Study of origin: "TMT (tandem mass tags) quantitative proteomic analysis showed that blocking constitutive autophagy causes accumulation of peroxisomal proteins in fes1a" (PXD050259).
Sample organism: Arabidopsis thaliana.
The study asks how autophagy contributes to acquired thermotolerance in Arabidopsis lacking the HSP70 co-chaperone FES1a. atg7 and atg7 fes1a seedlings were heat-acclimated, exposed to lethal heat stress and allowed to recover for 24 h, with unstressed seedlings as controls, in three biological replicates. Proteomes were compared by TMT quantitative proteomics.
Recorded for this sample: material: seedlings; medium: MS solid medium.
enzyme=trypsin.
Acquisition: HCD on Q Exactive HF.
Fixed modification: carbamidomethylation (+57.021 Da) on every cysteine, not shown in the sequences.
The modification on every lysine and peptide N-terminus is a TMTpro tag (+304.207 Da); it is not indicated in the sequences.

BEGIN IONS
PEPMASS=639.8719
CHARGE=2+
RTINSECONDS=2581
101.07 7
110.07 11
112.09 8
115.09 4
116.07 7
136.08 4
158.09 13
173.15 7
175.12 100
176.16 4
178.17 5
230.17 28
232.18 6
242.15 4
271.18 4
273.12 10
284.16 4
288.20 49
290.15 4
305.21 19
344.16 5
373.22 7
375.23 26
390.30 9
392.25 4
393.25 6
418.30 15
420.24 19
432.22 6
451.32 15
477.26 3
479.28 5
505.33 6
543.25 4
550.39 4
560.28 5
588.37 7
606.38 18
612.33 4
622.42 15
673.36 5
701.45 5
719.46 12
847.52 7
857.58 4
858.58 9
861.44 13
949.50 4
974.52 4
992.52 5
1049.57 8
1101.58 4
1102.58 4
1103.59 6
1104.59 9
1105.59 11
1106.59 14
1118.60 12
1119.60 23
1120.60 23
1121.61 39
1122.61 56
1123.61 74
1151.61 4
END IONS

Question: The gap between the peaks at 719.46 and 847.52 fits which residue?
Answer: Gap of 128.06 observed, consistent with residue mass 128.06 for glutamine (Q).

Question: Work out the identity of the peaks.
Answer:
y1: 175.12
y2: 290.15
y4: 432.22
y5: 560.28
y6: 673.36
y8: 861.44
b1: 418.30
b2: 505.33
b3: 606.38
b4: 719.46
b5: 847.52
y1-NH3: 158.09
y2-NH3: 273.12
y3-NH3: 344.16
y5-NH3: 543.25
b3-H2O: 588.37
b4-H2O: 701.45
a1: 390.30
Imm-Q: 101.07
Imm-R-NH3: 112.09
tag ion: 305.21

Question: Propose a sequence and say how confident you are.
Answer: LSTIQAADR
Confidence: almost certain, 99%

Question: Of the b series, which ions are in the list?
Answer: b1, b2, b3, b4 and b5.

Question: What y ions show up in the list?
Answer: y1, y2, y4, y5, y6 and y8.

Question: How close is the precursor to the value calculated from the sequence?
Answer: Since the calculated m/z is 639.8705, the error works out to +2.2 ppm.

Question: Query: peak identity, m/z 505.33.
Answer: Ion b2 is the peak at m/z 505.33: the first 2 residues (LS), charge 1+.